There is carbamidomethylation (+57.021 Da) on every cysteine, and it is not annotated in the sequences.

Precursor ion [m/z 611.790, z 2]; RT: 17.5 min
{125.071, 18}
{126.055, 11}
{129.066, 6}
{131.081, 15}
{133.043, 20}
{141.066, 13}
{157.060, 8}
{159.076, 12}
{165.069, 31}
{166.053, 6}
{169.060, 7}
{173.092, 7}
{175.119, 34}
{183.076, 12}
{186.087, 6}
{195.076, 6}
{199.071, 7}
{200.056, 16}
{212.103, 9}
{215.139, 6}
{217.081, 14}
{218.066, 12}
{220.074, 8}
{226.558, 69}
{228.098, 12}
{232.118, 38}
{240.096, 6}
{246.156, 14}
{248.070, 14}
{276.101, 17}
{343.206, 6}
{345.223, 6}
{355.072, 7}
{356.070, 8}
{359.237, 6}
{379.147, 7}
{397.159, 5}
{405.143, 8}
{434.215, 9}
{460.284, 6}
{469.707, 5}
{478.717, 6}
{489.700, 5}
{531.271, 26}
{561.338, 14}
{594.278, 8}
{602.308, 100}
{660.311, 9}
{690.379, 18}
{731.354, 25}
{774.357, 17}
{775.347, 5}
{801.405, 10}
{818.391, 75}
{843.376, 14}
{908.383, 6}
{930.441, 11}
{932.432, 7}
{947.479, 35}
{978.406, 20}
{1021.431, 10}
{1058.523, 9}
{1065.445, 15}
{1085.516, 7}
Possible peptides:
* M[Oxidation]QEQETTIAR: firm
Modified residues: oxidation on M1 | Matched intensity: 17% | Bond coverage: 8 of 9 | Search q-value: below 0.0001 | Source protein: DUF3798 domain-containing protein (Ferpe_1690, H9UE05) | Protein positions: 63-72 | Organism: Fervidobacterium pennivorans | Termini: one end was not made by the enzyme | Stretches of unproven order: M1-Q2
Peaks accounted for: 947.479 = y8+ | 175.119 = y1+ | 690.379 = y6+ | 276.101 = b2+ | 246.156 = y2+ | 561.338 = y5+ | 801.405 = y7-NH3+ | 212.103 = b2-CH4SO+ | 405.143 = b3+ | 460.284 = y4+ | 359.237 = y3+

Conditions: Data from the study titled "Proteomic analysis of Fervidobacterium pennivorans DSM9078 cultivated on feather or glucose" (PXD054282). The sample originates from Fervidobacterium pennivorans DSM 9078. The sample: strain: DSM 9078; genome: CP003260. Digestion was done with trypsin. Recorded on Orbitrap Exploris 480.